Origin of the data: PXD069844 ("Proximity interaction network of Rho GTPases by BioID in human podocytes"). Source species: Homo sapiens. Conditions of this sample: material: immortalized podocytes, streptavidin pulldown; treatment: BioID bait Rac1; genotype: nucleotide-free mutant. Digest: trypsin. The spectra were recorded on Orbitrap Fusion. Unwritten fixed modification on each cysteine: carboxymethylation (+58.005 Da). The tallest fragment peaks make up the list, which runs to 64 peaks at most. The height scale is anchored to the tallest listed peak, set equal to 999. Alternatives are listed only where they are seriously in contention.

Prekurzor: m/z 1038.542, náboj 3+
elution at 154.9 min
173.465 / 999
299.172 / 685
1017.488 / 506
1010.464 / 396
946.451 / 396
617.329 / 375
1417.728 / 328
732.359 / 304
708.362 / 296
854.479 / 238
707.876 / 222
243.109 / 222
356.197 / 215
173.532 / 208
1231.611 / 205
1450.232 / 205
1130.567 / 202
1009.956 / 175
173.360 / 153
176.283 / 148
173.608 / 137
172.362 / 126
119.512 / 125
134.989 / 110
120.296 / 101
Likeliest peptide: NALLQSNLSQTQLATIWTLADVDGDGQLK
Estimated probability: 0.90
PTMs: none | Source protein: Intersectin-2 (ITSN2, Q9NZM3) | Taxon: Homo sapiens | Measured neutral mass: 3112.604 Da
Marked peaks: 299.17 -> b3 | 617.33 -> y6 | 732.36 -> y7 | 854.48 -> b8 | 946.45 -> y9 | 1017.49 -> y10 | 1130.57 -> y11 | 1231.61 -> y12